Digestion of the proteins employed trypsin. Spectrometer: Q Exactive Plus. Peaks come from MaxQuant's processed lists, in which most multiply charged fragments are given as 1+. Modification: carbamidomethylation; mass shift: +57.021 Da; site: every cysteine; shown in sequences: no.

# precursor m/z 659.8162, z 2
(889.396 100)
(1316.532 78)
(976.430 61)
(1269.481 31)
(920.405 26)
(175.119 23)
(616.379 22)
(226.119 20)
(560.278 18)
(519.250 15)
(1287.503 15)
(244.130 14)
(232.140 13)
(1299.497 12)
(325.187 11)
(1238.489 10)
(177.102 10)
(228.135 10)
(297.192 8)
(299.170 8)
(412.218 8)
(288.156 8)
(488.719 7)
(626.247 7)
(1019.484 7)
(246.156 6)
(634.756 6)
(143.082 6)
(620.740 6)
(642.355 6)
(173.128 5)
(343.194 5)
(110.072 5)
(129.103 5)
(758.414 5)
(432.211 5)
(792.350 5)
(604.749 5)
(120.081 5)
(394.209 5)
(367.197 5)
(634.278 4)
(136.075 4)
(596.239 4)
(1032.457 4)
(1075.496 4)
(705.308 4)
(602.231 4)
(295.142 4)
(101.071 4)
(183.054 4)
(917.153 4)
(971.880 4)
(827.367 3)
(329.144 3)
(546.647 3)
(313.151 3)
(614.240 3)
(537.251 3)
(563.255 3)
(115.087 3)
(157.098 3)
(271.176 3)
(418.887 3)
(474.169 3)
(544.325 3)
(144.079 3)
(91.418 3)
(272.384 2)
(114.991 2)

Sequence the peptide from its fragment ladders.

The precursor is at m/z 659.8162, its charge is 2+, and its neutral mass is 1317.618 Da.

y fragments, read from the C-terminus, starting with one water and one proton (19.018):
y1 175.119: +156.101 = R
y2 232.140: +57.021 = G
y 519.250: +287.110 = a gap consistent with T + W
y 634.278: +115.028 = D
y 705.308: +71.030 = A
y 792.350: +87.042 = S
y 889.396: +97.046 = P
y 976.430: +87.034 = S
y 1075.496: +99.066 = V
Subtract the last y ion from the whole peptide (MH+): 243.13 = a gap consistent with D + K, or R + S

Start at 1.007 (a proton) and follow the b series from the N-terminus:
b2 143.082: +142.075 = perhaps A + A
b3 244.130: +101.048 = T
b4 343.194: +99.064 = V

So far the sequence reads [142.075]TVSPSAD[287.110]GR, with masses in place of the unread parts.

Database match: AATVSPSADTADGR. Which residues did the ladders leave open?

142.075 Da is AA, whose residues add up to 142.074.
287.110 Da is TAD, whose residues add up to 287.112.
The whole peptide comes to 1317.616 Da, against 1317.618 measured.

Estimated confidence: 99%
Fragment matches:
- 175.119: y1
- 232.140: y2
- 519.250: y5
- 634.278: y6
- 705.308: y7
- 792.350: y8
- 889.396: y9
- 976.430: y10
- 488.719: y10++
- 1075.496: y11
- 143.082: b2
- 244.130: b3
- 343.194: b4
- 226.119: b3-H2O
- 325.187: b4-H2O
- 412.218: b5-H2O
- 115.087: a2
- 288.156: TVS internal